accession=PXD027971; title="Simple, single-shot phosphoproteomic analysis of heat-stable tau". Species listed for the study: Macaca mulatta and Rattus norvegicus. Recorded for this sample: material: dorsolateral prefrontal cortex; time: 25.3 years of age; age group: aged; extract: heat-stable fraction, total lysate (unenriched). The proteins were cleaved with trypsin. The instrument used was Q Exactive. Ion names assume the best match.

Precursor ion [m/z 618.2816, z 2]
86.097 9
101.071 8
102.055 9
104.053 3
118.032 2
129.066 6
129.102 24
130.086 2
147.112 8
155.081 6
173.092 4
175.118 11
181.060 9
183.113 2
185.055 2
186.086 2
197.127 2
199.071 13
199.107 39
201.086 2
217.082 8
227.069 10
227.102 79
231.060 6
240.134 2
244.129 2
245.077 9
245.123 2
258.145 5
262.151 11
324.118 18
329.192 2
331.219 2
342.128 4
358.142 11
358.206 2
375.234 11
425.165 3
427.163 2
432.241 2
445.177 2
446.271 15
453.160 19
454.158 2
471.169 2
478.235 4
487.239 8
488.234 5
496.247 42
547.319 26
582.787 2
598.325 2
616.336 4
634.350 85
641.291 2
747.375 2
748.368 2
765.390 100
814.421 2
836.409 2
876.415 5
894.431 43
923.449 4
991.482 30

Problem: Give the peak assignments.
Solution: 175.12 = y1+, 262.15 = y2+, 375.23 = y3+, 446.27 = y4+, 547.32 = y5+, 634.35 = y6+, 765.39 = y7+, 894.43 = y8+, 991.48 = y9+, 496.25 = y9++, 245.08 = b2+, 342.13 = b3+, 471.17 = b4+, 245.12 = y2-NH3+, 358.21 = y3-NH3+, 616.34 = y6-H2O+, 747.38 = y7-H2O+, 748.37 = y7-NH3+, 876.42 = y8-H2O+, 487.24 = y9-H2O++, 227.07 = b2-H2O+, 324.12 = b3-H2O+, 453.16 = b4-H2O+, 102.06 = a1+, 217.08 = a2+, 155.08 = internal-TA-H2O, 173.09 = internal-TA, 199.11 = internal-PE-CO, 227.10 = internal-PE, 358.14 = internal-PEM, 445.18 = internal-PEMS, 86.10 = Imm-L/I, 104.05 = Imm-M

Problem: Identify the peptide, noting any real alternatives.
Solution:
1. EDPEMSTALSR | 0.99

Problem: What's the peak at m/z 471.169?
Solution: It is b4+ at m/z 471.169: the first 4 residues (EDPE), charge 1+.